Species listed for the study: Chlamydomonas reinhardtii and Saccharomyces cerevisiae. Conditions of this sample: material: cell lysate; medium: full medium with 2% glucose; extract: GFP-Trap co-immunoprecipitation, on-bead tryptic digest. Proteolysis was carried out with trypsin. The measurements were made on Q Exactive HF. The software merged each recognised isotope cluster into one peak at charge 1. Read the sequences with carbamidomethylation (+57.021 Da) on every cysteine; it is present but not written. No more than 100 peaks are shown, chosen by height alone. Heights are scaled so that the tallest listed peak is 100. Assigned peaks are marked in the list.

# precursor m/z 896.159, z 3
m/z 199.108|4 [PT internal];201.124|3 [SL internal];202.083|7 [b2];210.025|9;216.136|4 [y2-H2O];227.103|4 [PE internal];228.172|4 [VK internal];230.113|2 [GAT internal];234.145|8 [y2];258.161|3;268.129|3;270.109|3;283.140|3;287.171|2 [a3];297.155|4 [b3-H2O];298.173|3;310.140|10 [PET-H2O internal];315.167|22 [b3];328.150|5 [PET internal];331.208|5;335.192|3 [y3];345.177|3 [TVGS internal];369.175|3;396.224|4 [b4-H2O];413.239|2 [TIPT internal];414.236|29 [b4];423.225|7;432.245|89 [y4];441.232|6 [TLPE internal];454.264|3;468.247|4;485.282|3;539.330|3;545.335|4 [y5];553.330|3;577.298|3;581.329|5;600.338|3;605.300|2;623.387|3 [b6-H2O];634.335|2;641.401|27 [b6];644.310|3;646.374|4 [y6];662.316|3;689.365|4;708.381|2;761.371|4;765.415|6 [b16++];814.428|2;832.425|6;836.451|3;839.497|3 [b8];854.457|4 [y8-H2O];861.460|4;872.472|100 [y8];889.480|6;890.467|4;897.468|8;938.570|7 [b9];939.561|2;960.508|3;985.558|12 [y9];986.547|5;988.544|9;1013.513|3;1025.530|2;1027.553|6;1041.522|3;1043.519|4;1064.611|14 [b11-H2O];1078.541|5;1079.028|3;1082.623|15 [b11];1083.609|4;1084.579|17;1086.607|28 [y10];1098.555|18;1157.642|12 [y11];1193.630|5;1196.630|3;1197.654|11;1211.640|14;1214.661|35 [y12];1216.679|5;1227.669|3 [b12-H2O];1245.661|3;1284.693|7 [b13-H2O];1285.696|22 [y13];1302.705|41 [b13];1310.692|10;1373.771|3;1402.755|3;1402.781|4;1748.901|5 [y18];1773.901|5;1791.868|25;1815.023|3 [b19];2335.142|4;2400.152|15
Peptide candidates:
1. NSLVKVPTVGSYGVAGATLPETIPTSK, very strong, 99%
Elemental formula: C120H200N30O39
Backbone bonds with an ion: 19 of 26
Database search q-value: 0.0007
Species: Saccharomyces cerevisiae
Neutral mass: 2685.455 Da